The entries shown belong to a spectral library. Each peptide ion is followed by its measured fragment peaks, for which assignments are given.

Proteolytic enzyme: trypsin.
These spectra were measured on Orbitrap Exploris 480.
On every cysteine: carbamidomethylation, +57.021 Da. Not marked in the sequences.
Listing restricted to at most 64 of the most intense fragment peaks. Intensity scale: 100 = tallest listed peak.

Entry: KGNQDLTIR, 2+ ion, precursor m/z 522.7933
BEGIN PEAKS
110.071 : 1
129.102 : 15
136.076 : 2
147.113 : 2
169.097 : 2 = b2-NH3
175.119 : 9 = y1
186.124 : 2 = b2
255.145 : 2
260.197 : 3
263.139 : 2
271.177 : 2 = y2-NH3
283.141 : 2 = b3-NH3
288.203 : 2 = y2
300.166 : 2 = b3
335.219 : 1
389.250 : 5 = y3
411.199 : 1 = b4-NH3
417.214 : 1
502.334 : 14 = y4
513.788 : 2 = precursor-H2O 2+
526.224 : 2 = b5-NH3
534.251 : 2
543.251 : 3 = b5
617.361 : 13 = y5
656.337 : 1 = b6
697.315 : 2
728.395 : 3 = y6-NH3
731.346 : 2
739.372 : 1 = b7-H2O
740.363 : 1 = b7-NH3
745.419 : 11 = y6
757.383 : 3 = b7
824.428 : 2
842.435 : 3 = y7-NH3
859.462 : 16 = y7
860.374 : 1
870.467 : 2 = b8
872.462 : 2
899.459 : 6 = y8-NH3
916.484 : 72 = y8
926.468 : 2
927.456 : 4
947.409 : 2
1000.550 : 1
1010.527 : 4
1027.553 : 21
1044.578 : 100 = precursor
END PEAKS
How sure: 99%